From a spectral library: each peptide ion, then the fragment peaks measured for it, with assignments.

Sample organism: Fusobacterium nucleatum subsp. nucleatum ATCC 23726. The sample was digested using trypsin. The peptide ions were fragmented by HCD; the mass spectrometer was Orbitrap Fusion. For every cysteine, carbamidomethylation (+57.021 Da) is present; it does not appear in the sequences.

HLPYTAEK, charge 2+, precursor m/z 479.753
* 102.06, 7 "imm E"
* 104.05, 5
* 110.07, 70 "imm H"
* 115.09, 9
* 129.10, 56 "y1-H2O"
* 130.09, 50 "y1-NH3"
* 136.08, 49 "imm Y"
* 138.07, 10
* 143.08, 7
* 143.12, 85
* 147.11, 58 "y1"
* 157.11, 7
* 158.09, 6
* 171.11, 45
* 173.09, 5
* 173.45, 5
* 175.12, 43
* 178.13, 22
* 186.09, 7
* 195.09, 10
* 200.14, 5
* 206.13, 8
* 210.03, 12
* 223.16, 100 "a2"
* 225.10, 8
* 233.13, 15
* 240.13, 5
* 242.15, 15
* 251.15, 63 "b2"
* 257.12, 11
* 258.15, 12 "y2-H2O"
* 260.20, 10
* 261.12, 17
* 276.16, 9 "y2"
* 290.15, 16
* 318.15, 5
* 335.15, 9
* 344.16, 11 "int. PYT-H2O"
* 345.23, 6
* 347.19, 13 "y3"
* 362.17, 22 "int. PYT"
* 415.20, 10
* 419.19, 15
* 433.21, 11 "int. PYTA"
* 448.24, 23 "y4"
* 474.27, 10
* 507.27, 6
* 517.25, 12
* 532.27, 11
* 535.26, 42
* 562.25, 9 "int. PYTAE"
* 573.34, 16
* 611.30, 7 "y5"
* 629.29, 8
* 646.32, 24
* 653.31, 8
* 670.33, 57
* 681.30, 6
* 698.33, 46
* 708.36, 35 "y6"
* 717.35, 27
* 783.42, 33
* 788.39, 74
* 811.41, 7
Confidence: probable
Lower-ranked matches: AVAANIEDR - unlikely